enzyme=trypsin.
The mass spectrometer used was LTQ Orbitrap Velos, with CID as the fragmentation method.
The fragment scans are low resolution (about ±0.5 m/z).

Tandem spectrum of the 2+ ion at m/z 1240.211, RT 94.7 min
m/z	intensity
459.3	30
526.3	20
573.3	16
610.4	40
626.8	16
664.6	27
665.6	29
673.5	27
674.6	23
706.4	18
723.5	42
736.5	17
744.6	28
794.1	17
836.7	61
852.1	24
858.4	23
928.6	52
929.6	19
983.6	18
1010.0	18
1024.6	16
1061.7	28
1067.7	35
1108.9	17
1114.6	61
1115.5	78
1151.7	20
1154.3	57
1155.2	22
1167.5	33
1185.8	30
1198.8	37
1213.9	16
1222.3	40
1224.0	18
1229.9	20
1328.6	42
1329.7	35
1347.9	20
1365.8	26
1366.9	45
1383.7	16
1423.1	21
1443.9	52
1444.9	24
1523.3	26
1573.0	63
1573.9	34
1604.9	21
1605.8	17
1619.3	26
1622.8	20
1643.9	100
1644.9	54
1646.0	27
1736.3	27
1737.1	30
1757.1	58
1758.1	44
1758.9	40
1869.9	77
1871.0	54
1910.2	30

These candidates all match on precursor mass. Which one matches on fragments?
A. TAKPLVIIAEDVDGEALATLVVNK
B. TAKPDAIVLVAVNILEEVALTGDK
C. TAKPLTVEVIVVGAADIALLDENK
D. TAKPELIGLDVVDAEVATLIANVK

Option A. Compare the matched b and y ions: 23 for A, 4 for B, 6 for C and 5 for D.

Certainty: almost certain, 99%
Peak assignments: 459.3 y4, 673.5 y6, 744.6 y7, 928.6 y9, 1114.6 y11, 1229.9 y12, 1328.6 y13, 1443.9 y14, 1573.0 y15, 1643.9 y16, 1757.1 y17, 1869.9 y18, 1154.3 y22(2+), 610.4 b6, 723.5 b7, 836.7 b8, 1151.7 b11, 1365.8 b13, 1423.1 b14, 1622.8 b16, 1167.5 b23(2+), 706.4 b7-NH3, 1347.9 b13-H2O, 1604.9 b16-H2O, 929.6 y9 iso1, 1329.7 y13 iso1, 1444.9 y14 iso1, 1573.9 y15 iso1, 1605.8 b16-H2O iso1, 1644.9 y16 iso1, 1758.1 y17 iso1, 1871.0 y18 iso1